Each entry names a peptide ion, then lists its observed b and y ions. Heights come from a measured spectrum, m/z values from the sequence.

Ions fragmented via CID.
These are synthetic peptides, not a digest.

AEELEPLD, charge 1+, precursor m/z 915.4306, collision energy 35
(330.130, 6) = b3
(344.182, 41) = y3
(443.214, 7) = b4
(473.224, 9) = y4
(572.256, 100) = b5
(586.308, 6) = y5
(669.309, 16) = b6
(715.351, 6) = y6
(782.393, 95) = b7
(844.393, 7) = y7

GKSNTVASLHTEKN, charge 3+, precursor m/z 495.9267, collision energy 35
(186.124, 20) = b2
(244.627, 12) = b5++
(246.127, 1) = y4++
(261.156, 9) = y2
(273.156, 3) = b3
(314.656, 19) = y5++
(371.198, 6) = y6++
(373.196, 3) = b8++
(387.199, 7) = b4
(390.198, 12) = y3
(414.714, 10) = y7++
(429.738, 7) = b9++
(450.233, 17) = y8++
(488.246, 28) = b5
(491.246, 3) = y4
(499.767, 1) = y9++
(548.791, 9) = b11++
(550.291, 14) = y10++
(587.315, 6) = b6
(607.312, 16) = y11++
(613.312, 13) = b12++
(628.305, 23) = y5
(650.828, 100) = y12++
(658.352, 7) = b7
(677.360, 38) = b13++
(714.876, 10) = y13++
(741.389, 4) = y6
(745.384, 6) = b8
(828.421, 9) = y7
(858.468, 10) = b9
(899.458, 13) = y8
(998.527, 4) = y9

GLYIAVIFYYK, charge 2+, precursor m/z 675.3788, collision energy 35
(310.176, 10) = y2
(334.176, 31) = b3
(367.200, 6) = y5++
(416.734, 7) = y6++
(447.260, 26) = b4
(452.252, 4) = y7++
(473.239, 64) = y3
(508.794, 9) = y8++
(518.297, 40) = b5
(590.326, 56) = y9++
(617.366, 61) = b6
(620.308, 100) = y4
(646.868, 21) = y10++
(730.450, 64) = b7
(733.392, 46) = y5
(832.460, 60) = y6
(877.518, 50) = b8
(903.497, 61) = y7
(1016.582, 27) = y8
(1040.582, 13) = b9
(1179.645, 11) = y9
(1203.645, 20) = b10

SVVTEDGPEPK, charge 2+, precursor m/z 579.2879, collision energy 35
(187.108, 20) = b2
(244.166, 19) = y2
(286.176, 20) = b3
(373.208, 2) = y3
(387.224, 8) = b4
(470.261, 11) = y4
(486.238, 77) = y9++
(516.266, 10) = b5
(527.282, 18) = y5
(631.293, 13) = b6
(642.309, 26) = y6
(688.315, 5) = b7
(771.352, 23) = y7
(872.400, 80) = y8
(914.410, 33) = b9
(971.468, 100) = y9

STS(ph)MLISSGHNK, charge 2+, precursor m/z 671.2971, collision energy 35
(261.156, 6) = y2
(315.154, 1) = y6++
(356.085, 2) = b3
(371.696, 3) = y7++
(398.215, 4) = y3
(428.238, 4) = y8++
(455.236, 11) = y4
(487.126, 3) = b4
(493.758, 20) = y9++
(541.223, 2) = b10++
(542.268, 25) = y5
(577.257, 36) = y10++
(598.244, 12) = b11++
(600.210, 52) = b5
(627.781, 5) = y11++
(629.300, 100) = y6
(713.294, 4) = b6
(742.384, 51) = y7
(855.468, 19) = y8
(986.509, 30) = y9
(1081.438, 8) = b10
(1195.481, 3) = b11

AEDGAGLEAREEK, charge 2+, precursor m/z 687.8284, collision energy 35
(201.087, 2) = b2
(276.155, 8) = y2
(316.114, 3) = b3
(373.135, 2) = b4
(381.193, 1) = y6++
(444.173, 2) = b5
(466.246, 5) = y8++
(485.733, 3) = b10++
(501.194, 4) = b6
(530.275, 100) = y10++
(561.299, 6) = y4
(587.789, 53) = y11++
(614.278, 6) = b7
(632.336, 28) = y5
(652.310, 7) = y12++
(743.321, 10) = b8
(761.379, 28) = y6
(814.358, 2) = b9
(874.463, 9) = y7
(931.484, 42) = y8
(970.459, 5) = b10
(1002.521, 8) = y9
(1059.543, 8) = y10
(1099.501, 29) = b11
(1174.570, 7) = y11
(1228.544, 17) = b12

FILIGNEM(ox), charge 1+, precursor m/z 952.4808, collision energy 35
(295.096, 4) = y2
(374.244, 12) = b3
(409.139, 13) = y3
(466.160, 63) = y4
(487.328, 7) = b4
(544.349, 9) = b5
(579.244, 88) = y5
(658.392, 20) = b6
(692.328, 100) = y6
(787.435, 62) = b7